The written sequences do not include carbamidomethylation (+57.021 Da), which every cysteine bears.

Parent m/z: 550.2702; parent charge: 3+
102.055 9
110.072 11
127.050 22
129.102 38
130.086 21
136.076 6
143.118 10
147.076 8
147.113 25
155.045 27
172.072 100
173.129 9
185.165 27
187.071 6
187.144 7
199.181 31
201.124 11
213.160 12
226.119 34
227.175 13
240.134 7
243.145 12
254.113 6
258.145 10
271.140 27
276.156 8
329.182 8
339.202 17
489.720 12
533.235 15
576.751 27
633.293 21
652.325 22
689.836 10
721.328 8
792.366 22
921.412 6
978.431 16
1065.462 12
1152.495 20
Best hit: GNVLLSSGEACREEK (prob. 99%)
Elemental formula: C66H113N21O26S
Monoisotopic mass: 1647.7886 Da
Backbone bonds with an ion: 11 of 14
Species: Mus musculus
Marked peaks:
imm. E: 102.055
y1-H2O: 129.102
y1-NH3: 130.086
y1: 147.113
b2-NH3: 155.045
b2: 172.072
int LS-CO: 173.129
int VL-CO: 185.165
int GE: 187.071
int LL-CO: 199.181
int LS: 201.124
int VL: 213.160
int LL: 227.175
a3: 243.145
b3-NH3: 254.113
y2-H2O: 258.145
b3: 271.140
y2: 276.156
y8 2+: 489.720
y9 2+: 533.235
y10 2+: 576.751
y11 2+: 633.293
y12 2+: 689.836
y5: 721.328
y6: 792.366
y7: 921.412
y8: 978.431
y9: 1065.462
y10: 1152.495

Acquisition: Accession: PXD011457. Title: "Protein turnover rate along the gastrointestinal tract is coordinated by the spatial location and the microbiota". The sample originates from Mus musculus. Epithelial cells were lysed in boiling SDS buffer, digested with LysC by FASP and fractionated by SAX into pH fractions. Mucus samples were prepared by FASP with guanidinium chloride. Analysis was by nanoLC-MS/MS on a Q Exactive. Experimental condition: fraction: SAX fraction pH 11. Fragmentation mode: HCD.